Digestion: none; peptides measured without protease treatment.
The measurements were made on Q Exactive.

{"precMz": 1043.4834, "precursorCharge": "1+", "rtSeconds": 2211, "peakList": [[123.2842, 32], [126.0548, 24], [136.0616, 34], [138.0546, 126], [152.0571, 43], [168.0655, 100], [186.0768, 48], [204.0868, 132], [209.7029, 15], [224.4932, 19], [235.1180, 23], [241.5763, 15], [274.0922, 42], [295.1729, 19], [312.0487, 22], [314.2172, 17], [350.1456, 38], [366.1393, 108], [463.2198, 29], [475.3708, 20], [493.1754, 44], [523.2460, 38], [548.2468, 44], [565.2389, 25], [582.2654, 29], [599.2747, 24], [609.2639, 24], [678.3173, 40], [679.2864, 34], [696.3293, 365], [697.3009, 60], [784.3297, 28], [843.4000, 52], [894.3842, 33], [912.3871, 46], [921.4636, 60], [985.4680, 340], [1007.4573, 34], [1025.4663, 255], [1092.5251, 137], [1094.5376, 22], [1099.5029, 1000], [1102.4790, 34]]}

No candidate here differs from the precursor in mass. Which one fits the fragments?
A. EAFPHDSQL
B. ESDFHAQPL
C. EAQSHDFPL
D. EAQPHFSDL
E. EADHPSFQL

A. Matches among the b and y ions: 7 for A, 1 for B, 2 for C, 2 for D and 3 for E.

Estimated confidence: 99%
Interpreted peaks: internal PHD (350.1456), internal PHDSQ (565.2389), b5 (582.2654), y5 (599.2747), y6-H2O (678.3173), b6-H2O (679.2864), y6 (696.3293), b6 (697.3009), b7 (784.3297), y7 (843.4000), b8-H2O (894.3842), b8 (912.3871), precursor-H2O (1025.4663)